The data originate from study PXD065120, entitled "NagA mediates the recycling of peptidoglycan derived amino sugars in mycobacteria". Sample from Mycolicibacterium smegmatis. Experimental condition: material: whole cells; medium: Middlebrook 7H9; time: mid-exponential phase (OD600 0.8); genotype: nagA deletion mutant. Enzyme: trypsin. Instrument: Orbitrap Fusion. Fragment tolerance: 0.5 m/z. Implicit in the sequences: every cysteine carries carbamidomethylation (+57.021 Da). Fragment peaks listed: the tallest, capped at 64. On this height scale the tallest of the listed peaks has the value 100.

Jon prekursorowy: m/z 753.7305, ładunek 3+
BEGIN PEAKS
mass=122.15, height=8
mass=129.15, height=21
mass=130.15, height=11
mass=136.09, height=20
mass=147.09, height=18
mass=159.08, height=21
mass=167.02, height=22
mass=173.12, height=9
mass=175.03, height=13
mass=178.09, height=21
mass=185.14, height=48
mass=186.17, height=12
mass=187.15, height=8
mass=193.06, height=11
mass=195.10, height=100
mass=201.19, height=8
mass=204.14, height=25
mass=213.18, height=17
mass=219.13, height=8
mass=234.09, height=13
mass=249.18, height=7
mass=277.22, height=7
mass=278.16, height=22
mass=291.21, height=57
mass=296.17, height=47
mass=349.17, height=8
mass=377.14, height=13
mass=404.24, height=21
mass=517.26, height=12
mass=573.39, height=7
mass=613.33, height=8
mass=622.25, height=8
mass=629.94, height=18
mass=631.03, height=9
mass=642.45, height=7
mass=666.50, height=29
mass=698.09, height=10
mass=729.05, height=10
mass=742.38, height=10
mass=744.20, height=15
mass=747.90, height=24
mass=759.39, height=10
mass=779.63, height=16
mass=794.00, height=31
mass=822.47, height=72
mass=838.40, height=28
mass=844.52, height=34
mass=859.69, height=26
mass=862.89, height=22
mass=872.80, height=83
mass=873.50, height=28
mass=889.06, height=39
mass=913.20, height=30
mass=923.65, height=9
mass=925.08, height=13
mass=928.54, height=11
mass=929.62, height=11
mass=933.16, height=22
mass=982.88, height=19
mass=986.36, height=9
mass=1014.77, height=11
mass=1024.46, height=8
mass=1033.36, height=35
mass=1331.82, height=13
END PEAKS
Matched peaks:
147.09  y1
204.14  y2
291.21  y3
404.24  y4
517.26  y5
1331.82  y12
666.50  y12++
759.39  y14++
859.69  y16++
573.39  y16+++
933.16  y17++
622.25  y17+++
982.88  y18++
1033.36  y19++
195.10  b2
296.17  b3
613.33  b6
742.38  b7
129.15  y1-H2O
278.16  b3-H2O
377.14  b4-H2O
862.89  b16-H2O++
167.02  a2
928.54  b17++ or b9
747.90  parent-H2O+++
136.09  Y immonium
Peptide matches:
1. GHTVFAEGEPGDRLYIIISGK (0.99)
Intensity explained: 46% | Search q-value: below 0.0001 | Protein match: CRP-like cAMP-activated global transcriptional regulator (MSMEI_6029, I7GFH6) | Location: 34-54 | Species: Mycolicibacterium smegmatis | Precursor neutral mass: 2258.170 Da